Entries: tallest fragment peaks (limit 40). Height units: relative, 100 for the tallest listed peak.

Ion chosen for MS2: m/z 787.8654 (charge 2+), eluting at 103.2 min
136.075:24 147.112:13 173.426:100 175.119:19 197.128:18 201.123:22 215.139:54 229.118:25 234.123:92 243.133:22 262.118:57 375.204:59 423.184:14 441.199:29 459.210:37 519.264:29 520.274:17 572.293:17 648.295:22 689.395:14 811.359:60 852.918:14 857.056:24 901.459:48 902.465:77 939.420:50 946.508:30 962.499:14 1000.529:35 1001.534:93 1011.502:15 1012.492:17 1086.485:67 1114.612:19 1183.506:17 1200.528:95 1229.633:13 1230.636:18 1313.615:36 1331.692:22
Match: NFLNFQYENTER [0.99]
Modifications: none
Calculated monoisotopic mass: 1573.7161 Da
Share of listed intensity explained: 41%
Bond coverage: 7 of 11
Order not fixed by the main ion series: N1-F2, E8-E11
Peak annotations:
136.075 24 imm. Y
147.112 13 ?
173.426 100 ?
175.119 19 y1
197.128 18 ?
201.123 22 ?
215.139 54 ?
229.118 25 ?
234.123 92 a2
243.133 22 ?
262.118 57 b2
375.204 59 b3
423.184 14 ?
441.199 29 ?
459.210 37 ?
519.264 29 ?
520.274 17 ?
572.293 17 ?
648.295 22 y5
689.395 14 ?
811.359 60 y6
852.918 14 ?
857.056 24 ?
901.459 48 ?
902.465 77 ?
939.420 50 y7
946.508 30 ?
962.499 14 ?
1000.529 35 ?
1001.534 93 ?
1011.502 15 ?
1012.492 17 ?
1086.485 67 y8
1114.612 19 ?
1183.506 17 y9-NH3
1200.528 95 y9
1229.633 13 ?
1230.636 18 ?
1313.615 36 y10
1331.692 22 ?
Another precursor seems to contribute: EITDIVDGPISGEVK [z=2] - y1 147.112, b2 243.133, b4 459.210, b5 572.293, y9 901.459, y10 1000.529

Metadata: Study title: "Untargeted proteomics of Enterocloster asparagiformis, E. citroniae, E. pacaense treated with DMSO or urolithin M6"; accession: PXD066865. Experimental condition: material: cell lysate; treatment: vehicle (DMSO); time: 4 h. The digestion used trypsin. The instrument in this experiment was Orbitrap Fusion.